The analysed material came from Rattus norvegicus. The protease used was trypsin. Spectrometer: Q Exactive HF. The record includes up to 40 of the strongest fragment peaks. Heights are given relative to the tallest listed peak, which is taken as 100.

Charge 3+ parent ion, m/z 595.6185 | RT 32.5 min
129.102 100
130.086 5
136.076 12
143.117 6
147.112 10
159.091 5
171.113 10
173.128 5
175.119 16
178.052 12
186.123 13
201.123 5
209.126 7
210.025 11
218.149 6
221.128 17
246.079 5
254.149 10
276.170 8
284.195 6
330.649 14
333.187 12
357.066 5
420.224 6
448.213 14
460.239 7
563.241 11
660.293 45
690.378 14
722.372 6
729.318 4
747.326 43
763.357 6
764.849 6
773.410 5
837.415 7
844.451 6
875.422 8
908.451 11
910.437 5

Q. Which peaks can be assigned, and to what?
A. 175.119 y1 +R | 333.187 y3 +AS | 448.213 y4 +D | 563.241 y5 +D | 660.293 y6 +P | 330.649 y6^2+ | 747.326 y7 +S | 875.422 y8 +K | 764.849 y13^2+ | 420.224 b4 | 763.357 b7 +DLD | 910.437 b8 +F | 729.318 y7-H2O | 186.123 GK internal | 276.170 FK internal | 136.076 imm(Y)

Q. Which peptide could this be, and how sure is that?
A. AGKYDLDFKSPDDASR
Certainty: high